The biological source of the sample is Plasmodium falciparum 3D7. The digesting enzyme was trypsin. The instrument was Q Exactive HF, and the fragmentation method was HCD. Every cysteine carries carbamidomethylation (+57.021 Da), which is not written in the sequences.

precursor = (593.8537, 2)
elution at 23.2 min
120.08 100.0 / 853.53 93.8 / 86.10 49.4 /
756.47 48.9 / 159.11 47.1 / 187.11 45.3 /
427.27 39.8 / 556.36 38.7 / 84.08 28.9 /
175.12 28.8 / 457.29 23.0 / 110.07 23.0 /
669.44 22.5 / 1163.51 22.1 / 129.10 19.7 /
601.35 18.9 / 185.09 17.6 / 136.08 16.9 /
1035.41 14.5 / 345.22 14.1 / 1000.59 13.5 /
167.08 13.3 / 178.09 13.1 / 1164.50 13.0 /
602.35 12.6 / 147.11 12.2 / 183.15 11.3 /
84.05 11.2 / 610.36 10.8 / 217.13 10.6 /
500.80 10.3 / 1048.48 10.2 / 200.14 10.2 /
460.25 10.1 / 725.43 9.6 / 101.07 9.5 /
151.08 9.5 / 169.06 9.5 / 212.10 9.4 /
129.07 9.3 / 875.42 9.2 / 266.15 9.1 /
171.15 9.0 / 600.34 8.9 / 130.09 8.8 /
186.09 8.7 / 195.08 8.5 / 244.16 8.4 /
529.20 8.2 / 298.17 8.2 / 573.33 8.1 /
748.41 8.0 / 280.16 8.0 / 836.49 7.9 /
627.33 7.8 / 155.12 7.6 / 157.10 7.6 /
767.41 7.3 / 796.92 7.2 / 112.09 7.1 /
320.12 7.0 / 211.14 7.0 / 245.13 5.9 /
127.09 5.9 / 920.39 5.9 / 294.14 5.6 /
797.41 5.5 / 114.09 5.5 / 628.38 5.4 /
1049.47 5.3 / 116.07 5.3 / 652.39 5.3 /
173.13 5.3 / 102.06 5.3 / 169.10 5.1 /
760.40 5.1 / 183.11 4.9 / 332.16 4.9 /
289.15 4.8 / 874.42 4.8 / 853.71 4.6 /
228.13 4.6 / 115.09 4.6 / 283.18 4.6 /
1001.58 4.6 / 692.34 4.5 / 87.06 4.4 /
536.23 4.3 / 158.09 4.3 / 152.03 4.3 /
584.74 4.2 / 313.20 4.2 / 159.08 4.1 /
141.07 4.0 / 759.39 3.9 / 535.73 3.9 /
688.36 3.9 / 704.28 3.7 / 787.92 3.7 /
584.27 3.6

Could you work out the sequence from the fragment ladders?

Precursor record: m/z 593.8537 | charge 2+ | neutral mass 1185.693 Da.

y series, read from the C-terminus, starting from water plus a proton (19.018):
y1 147.11: +128.09 = K
y2 244.16: +97.05 = P
y4 457.29: +213.13 = maybe G + R, or N + V; order not shown
y5 556.36: +99.07 = V
y6 669.44: +113.08 = L/I
y7 756.47: +87.03 = S
y8 853.53: +97.06 = P
y9 1000.59: +147.06 = F
Difference between MH+ and the last y ion: 186.11 = maybe S + V; order not shown

So far the sequence reads [186.11 Da]FPSLV[213.13 Da]PK, with masses in place of the unread parts. L stands for leucine or isoleucine, which have the same mass.

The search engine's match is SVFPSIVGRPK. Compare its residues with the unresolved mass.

186.11 = SV (calculated 186.100)
213.13 = GR (calculated 213.123)
Its calculated mass is 1185.687 Da, and the precursor gives 1185.693.

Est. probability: 0.99
Peak labels: 147.11 = y1 +K | 244.16 = y2 +P | 457.29 = y4 +GR | 556.36 = y5 +V | 669.44 = y6 +I | 756.47 = y7 +S | 853.53 = y8 +P | 427.27 = y8 2+ | 1000.59 = y9 +F | 500.80 = y9 2+ | 187.11 = b2 +SV | 129.10 = y1-H2O | 130.09 = y1-NH3 | 836.49 = y8-NH3 | 169.10 = b2-H2O | 159.11 = a2 | 157.10 = internal-VG | 167.08 = internal-PS-H2O | 185.09 = internal-PS | 217.13 = internal-FP-CO | 245.13 = internal-FP | 280.16 = internal-PSI-H2O | 298.17 = internal-PSI | 313.20 = internal-VGR | 332.16 = internal-FPS | 610.36 = internal-PSIVGR | 84.08 = Imm-K-NH3 | 86.10 = Imm-L/I | 112.09 = Imm-R-NH3 | 120.08 = Imm-F